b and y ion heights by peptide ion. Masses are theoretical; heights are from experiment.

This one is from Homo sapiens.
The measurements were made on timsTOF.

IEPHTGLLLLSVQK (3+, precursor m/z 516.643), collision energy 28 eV
mz=275.17 | height=36 | id=y(2)
mz=374.24 | height=32 | id=y(3)
mz=461.27 | height=47 | id=y(4)
mz=477.25 | height=15 | id=b(4)
mz=574.36 | height=82 | id=y(5)
mz=578.29 | height=5 | id=b(5)
mz=635.31 | height=17 | id=b(6)
mz=653.40 | height=100 | id=y(12)^2+
mz=687.44 | height=25 | id=y(6)
mz=748.40 | height=70 | id=b(7)
mz=800.52 | height=15 | id=y(7)
mz=861.48 | height=46 | id=b(8)
mz=970.63 | height=42 | id=y(9)
mz=974.57 | height=32 | id=b(9)
mz=1071.68 | height=5 | id=y(10)

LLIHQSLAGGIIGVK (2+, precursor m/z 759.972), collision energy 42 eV
mz=227.18 | height=27 | id=b(2)
mz=246.18 | height=25 | id=y(2)
mz=303.20 | height=51 | id=y(3)
mz=340.26 | height=31 | id=b(3)
mz=416.29 | height=42 | id=y(4)
mz=477.32 | height=92 | id=b(4)
mz=529.37 | height=20 | id=y(5)
mz=586.39 | height=34 | id=y(6)
mz=605.38 | height=52 | id=b(5)
mz=643.41 | height=51 | id=y(7)
mz=692.41 | height=44 | id=b(6)
mz=714.45 | height=42 | id=y(8)
mz=805.49 | height=18 | id=b(7)
mz=827.53 | height=35 | id=y(9)
mz=876.53 | height=60 | id=b(8)
mz=914.57 | height=83 | id=y(10)
mz=933.55 | height=17 | id=b(9)
mz=990.57 | height=80 | id=b(10)
mz=1042.63 | height=100 | id=y(11)
mz=1103.66 | height=63 | id=b(11)
mz=1179.68 | height=59 | id=y(12)
mz=1216.74 | height=21 | id=b(12)
mz=1273.76 | height=17 | id=b(13)
mz=1292.77 | height=18 | id=y(13)
mz=1372.83 | height=18 | id=b(14)

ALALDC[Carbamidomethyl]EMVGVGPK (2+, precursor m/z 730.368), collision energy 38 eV
mz=256.17 | height=58 | id=b(3)
mz=301.19 | height=47 | id=y(3)
mz=369.25 | height=17 | id=b(4)
mz=400.26 | height=58 | id=y(4)
mz=457.28 | height=18 | id=y(5)
mz=484.28 | height=48 | id=b(5)
mz=556.35 | height=73 | id=y(6)
mz=687.39 | height=34 | id=y(7)
mz=773.35 | height=54 | id=b(7)
mz=816.43 | height=46 | id=y(8)
mz=904.39 | height=42 | id=b(8)
mz=976.46 | height=100 | id=y(9)
mz=1060.48 | height=47 | id=b(10)
mz=1091.49 | height=54 | id=y(10)
mz=1204.57 | height=16 | id=y(11)
mz=1275.61 | height=22 | id=y(12)

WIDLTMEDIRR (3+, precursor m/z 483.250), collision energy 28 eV
mz=460.73 | height=77 | id=y(7)^2+
mz=517.28 | height=69 | id=y(8)^2+
mz=574.79 | height=100 | id=y(9)^2+
mz=631.33 | height=77 | id=y(10)^2+
mz=688.37 | height=50 | id=y(5)
mz=819.41 | height=59 | id=y(6)
mz=920.46 | height=24 | id=y(7)

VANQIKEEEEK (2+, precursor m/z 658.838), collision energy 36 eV
mz=276.16 | height=53 | id=y(2)
mz=285.16 | height=22 | id=b(3)
mz=405.20 | height=37 | id=y(3)
mz=413.21 | height=34 | id=b(4)
mz=526.30 | height=42 | id=b(5)
mz=534.24 | height=44 | id=y(4)
mz=663.28 | height=63 | id=y(5)
mz=783.44 | height=66 | id=b(7)
mz=791.38 | height=89 | id=y(6)
mz=904.46 | height=29 | id=y(7)
mz=912.48 | height=44 | id=b(8)
mz=1032.52 | height=100 | id=y(8)
mz=1041.52 | height=6 | id=b(9)
mz=1146.56 | height=25 | id=y(9)
mz=1217.60 | height=47 | id=y(10)

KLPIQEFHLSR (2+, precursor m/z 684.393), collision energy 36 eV
mz=242.19 | height=34 | id=b(2)
mz=512.29 | height=43 | id=y(4)
mz=659.36 | height=63 | id=y(5)
mz=788.40 | height=100 | id=y(6)
mz=916.46 | height=61 | id=y(7)
mz=1029.55 | height=64 | id=y(8)
mz=1126.60 | height=90 | id=y(9)

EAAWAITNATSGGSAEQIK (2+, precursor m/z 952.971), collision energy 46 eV
mz=260.20 | height=22 | id=y(2)
mz=272.12 | height=46 | id=b(3)
mz=388.26 | height=35 | id=y(3)
mz=458.20 | height=33 | id=b(4)
mz=517.30 | height=45 | id=y(4)
mz=529.24 | height=100 | id=b(5)
mz=588.34 | height=47 | id=y(5)
mz=642.32 | height=62 | id=b(6)
mz=675.37 | height=30 | id=y(6)
mz=732.39 | height=43 | id=y(7)
mz=743.37 | height=12 | id=b(7)
mz=789.41 | height=63 | id=y(8)
mz=857.42 | height=43 | id=b(8)
mz=876.44 | height=84 | id=y(9)
mz=928.45 | height=41 | id=b(9)
mz=977.49 | height=55 | id=y(10)
mz=1048.53 | height=41 | id=y(11)
mz=1116.53 | height=27 | id=b(11)
mz=1162.57 | height=29 | id=y(12)
mz=1173.55 | height=14 | id=b(12)
mz=1263.62 | height=37 | id=y(13)
mz=1376.70 | height=86 | id=y(14)
mz=1447.74 | height=26 | id=y(15)

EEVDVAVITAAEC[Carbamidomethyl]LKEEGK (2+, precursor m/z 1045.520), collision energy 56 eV
mz=259.09 | height=29 | id=b(2)
mz=358.16 | height=22 | id=b(3)
mz=462.22 | height=30 | id=y(4)
mz=473.19 | height=95 | id=b(4)
mz=572.26 | height=67 | id=b(5)
mz=590.31 | height=11 | id=y(5)
mz=643.29 | height=100 | id=b(6)
mz=742.36 | height=81 | id=b(7)
mz=863.43 | height=30 | id=y(7)
mz=956.49 | height=87 | id=b(9)
mz=992.47 | height=44 | id=y(8)
mz=1063.51 | height=52 | id=y(9)
mz=1134.55 | height=87 | id=y(10)
mz=1235.59 | height=64 | id=y(11)
mz=1500.73 | height=42 | id=b(14)
mz=1518.78 | height=57 | id=y(14)

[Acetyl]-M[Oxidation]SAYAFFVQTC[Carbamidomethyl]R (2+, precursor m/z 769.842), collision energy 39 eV
mz=348.12 | height=82 | id=b(3)
mz=436.20 | height=46 | id=y(3)
mz=511.19 | height=79 | id=b(4)
mz=564.26 | height=50 | id=y(4)
mz=582.22 | height=69 | id=b(5)
mz=663.32 | height=57 | id=y(5)
mz=729.29 | height=9 | id=b(6)
mz=810.39 | height=90 | id=y(6)
mz=957.46 | height=100 | id=y(7)
mz=1028.50 | height=40 | id=y(8)
mz=1191.56 | height=41 | id=y(9)
mz=1262.60 | height=34 | id=y(10)